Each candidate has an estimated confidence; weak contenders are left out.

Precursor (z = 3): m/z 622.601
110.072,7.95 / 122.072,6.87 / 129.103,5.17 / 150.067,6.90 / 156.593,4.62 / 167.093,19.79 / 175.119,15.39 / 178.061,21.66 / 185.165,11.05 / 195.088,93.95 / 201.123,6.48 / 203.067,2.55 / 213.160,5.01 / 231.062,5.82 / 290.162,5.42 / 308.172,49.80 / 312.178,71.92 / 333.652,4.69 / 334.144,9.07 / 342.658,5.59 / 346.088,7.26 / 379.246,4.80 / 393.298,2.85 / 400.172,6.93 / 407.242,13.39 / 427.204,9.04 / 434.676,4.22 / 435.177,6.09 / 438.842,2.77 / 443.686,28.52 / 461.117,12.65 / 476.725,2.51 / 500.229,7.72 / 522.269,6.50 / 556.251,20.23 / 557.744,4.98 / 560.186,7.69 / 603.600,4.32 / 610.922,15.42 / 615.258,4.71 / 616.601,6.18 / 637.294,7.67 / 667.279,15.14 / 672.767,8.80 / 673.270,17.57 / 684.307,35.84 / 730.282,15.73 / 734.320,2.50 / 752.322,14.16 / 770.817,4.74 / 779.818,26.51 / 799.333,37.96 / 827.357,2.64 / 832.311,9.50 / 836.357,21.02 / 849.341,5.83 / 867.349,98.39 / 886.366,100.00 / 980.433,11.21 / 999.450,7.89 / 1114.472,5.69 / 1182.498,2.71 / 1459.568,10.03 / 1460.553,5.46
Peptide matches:
#1 GHLVDDDDISDQEDHR	0.99
Modifications: none | Intensity explained: 89% | Protein: EARP and GARP complex-interacting protein 1 (EIPR1, Q53HC9) | Location: 311-326 | Taxon: Homo sapiens | Observed mass: 1864.781 Da
Fragment annotation: imm(H) = 110.072, y2++ = 156.593, a2 = 167.093, y1 = 175.119, int(LV-CO) = 185.165, b2 = 195.088, int(IS) = 201.123, int(SD) = 203.067, int(LV) = 213.160, int(DD) = 231.062, b3-H2O = 290.162, b3 = 308.172, y2 = 312.178, y5-H2O++ = 333.652, y5-NH3++ = 334.144, y5++ = 342.658, int(DDD) = 346.088, a4 = 379.246, y6++ = 400.172, b4 = 407.242, y3 = 427.204, y7-H2O++ = 434.676, y7-NH3++ = 435.177, y7++ = 443.686, int(DDDD) = 461.117, y8++ = 500.229, b5 = 522.269, y4 = 556.251, y9++ = 557.744, y10++ = 615.258, p-H2O+++ = 616.601, b6 = 637.294, y5-NH3 = 667.279, y11++ = 672.767, y5 = 684.307, y12++ = 730.282, b7-H2O = 734.320, b7 = 752.322, y13-H2O++ = 770.817, y13++ = 779.818, y6 = 799.333, y14-H2O++ = 827.357, y14++ = 836.357, b8-H2O = 849.341, b8 = 867.349, y7 = 886.366, b9 = 980.433, y8 = 999.450, y9 = 1114.472, b11 = 1182.498, y12 = 1459.568

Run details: The analysed material came from Homo sapiens. Precursors were fragmented using HCD.